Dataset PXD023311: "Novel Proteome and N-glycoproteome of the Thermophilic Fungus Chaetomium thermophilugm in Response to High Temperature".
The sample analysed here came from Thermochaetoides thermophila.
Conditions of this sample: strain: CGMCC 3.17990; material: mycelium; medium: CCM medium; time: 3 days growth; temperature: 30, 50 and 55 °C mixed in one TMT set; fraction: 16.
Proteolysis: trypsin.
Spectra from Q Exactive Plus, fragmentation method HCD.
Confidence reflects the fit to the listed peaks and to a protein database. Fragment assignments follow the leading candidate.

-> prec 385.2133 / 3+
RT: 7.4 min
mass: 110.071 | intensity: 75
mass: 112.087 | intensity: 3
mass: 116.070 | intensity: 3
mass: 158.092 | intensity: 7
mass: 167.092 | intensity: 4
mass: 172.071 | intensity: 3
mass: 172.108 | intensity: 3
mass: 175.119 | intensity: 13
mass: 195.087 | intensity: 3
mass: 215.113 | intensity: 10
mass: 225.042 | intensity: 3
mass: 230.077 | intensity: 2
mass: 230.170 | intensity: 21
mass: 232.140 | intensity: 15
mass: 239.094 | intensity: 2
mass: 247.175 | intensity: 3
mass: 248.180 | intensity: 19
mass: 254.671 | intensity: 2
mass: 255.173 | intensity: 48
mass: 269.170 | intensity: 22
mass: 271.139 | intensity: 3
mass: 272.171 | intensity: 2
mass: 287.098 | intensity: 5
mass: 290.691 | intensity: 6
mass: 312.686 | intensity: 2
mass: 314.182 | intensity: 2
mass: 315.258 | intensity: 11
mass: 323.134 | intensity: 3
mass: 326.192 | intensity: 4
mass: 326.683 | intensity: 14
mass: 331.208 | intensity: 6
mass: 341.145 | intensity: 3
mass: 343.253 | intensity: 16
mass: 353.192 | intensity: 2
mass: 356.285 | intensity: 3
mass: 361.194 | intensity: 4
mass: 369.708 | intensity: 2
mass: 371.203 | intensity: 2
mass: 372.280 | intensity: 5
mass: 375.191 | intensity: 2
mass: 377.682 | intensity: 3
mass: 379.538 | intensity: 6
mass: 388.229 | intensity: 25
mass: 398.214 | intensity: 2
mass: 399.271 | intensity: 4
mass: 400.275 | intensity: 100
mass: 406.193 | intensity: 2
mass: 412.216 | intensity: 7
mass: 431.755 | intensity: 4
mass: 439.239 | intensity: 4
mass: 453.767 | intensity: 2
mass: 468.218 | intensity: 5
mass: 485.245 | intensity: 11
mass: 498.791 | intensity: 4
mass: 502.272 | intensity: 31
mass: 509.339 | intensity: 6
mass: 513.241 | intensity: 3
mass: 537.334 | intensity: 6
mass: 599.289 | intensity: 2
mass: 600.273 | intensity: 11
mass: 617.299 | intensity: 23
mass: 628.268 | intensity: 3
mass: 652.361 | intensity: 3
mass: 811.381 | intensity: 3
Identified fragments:
m/z 110.071: imm(H)
m/z 112.087: imm(R-NH3)
m/z 158.092: y1-NH3
m/z 167.092: internal GH-CO
m/z 172.071: internal NG
m/z 175.119: y1
m/z 195.087: internal GH
m/z 215.113: y2-NH3
m/z 230.077: internal DN
m/z 230.170: tag ion
m/z 232.140: y2
m/z 269.170: b3++
m/z 271.139: internal NGV
m/z 287.098: internal DNG
m/z 314.182: y3-NH3
m/z 315.258: a1
m/z 326.683: b4++
m/z 331.208: y3
m/z 343.253: b1
m/z 371.203: y4-NH3
m/z 372.280: a2
m/z 375.191: b5-NH3++
m/z 377.682: y7++
m/z 379.538: precursor-NH3+++
m/z 388.229: y4
m/z 400.275: b2
m/z 406.193: y8++
m/z 412.216: b6++
m/z 485.245: y5-NH3
m/z 502.272: y5
m/z 509.339: a3
m/z 537.334: b3
m/z 599.289: y6-H2O
m/z 600.273: y6-NH3
m/z 617.299: y6
m/z 652.361: b4
m/z 811.381: y8
Candidate sequences:
1. [TMT6plex]-IGHDNGVGR: 99%
PTMs: a TMT 6/10/11-plex tag on the N-terminus
Chemical formula: C45[13C]4H81N16[15N]O15
Calculated monoisotopic mass: 1152.6203 Da
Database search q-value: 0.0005
Source protein: Argininosuccinate synthase (CTHT_0016030, G0S254)
Position in protein: 280-288